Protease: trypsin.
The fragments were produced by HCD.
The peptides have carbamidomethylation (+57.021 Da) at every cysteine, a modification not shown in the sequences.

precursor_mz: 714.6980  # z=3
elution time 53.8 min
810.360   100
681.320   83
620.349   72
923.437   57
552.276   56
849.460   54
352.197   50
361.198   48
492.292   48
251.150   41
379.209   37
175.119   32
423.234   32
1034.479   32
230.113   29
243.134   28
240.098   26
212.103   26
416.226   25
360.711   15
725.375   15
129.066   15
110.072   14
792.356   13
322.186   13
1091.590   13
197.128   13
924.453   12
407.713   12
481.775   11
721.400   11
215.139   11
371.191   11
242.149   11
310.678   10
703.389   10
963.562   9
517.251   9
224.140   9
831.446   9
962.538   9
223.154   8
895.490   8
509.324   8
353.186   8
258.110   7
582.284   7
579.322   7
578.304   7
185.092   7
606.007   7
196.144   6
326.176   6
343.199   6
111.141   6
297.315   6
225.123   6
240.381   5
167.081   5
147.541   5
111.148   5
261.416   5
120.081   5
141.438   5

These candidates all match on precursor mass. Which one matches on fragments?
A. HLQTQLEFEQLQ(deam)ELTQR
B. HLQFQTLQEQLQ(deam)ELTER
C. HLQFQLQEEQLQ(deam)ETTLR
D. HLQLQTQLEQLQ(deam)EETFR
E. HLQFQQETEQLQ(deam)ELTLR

D
Matched b and y ions: 5 for A, 3 for B, 4 for C, 18 for D and 3 for E.

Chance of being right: 0.99
Ions assigned:
110.072	imm(H)
120.081	imm(F)
175.119	y1
212.103	int(QT-H2O)
215.139	int(LE-CO)
223.154	a2
225.123	int(LE-H2O)
230.113	int(QT)
240.098	int(EQ-H2O)
242.149	int(LQ)
243.134	int(LE)
251.150	b2
258.110	int(EQ)
310.678	b5++
322.186	y2
343.199	int(LQT)
352.197	b6-H2O++
361.198	b6++
371.191	int(QLE)
379.209	b3
416.226	b7-H2O++
423.234	y3
481.775	b8++
492.292	b4
517.251	y8-H2O++
552.276	y4
620.349	b5
681.320	y5
703.389	b6-H2O
721.400	b6
792.356	y6-H2O
810.360	y6
831.446	b7-H2O
849.460	b7
923.437	y7
962.538	b8
1034.479	y8-NH3
1091.590	b9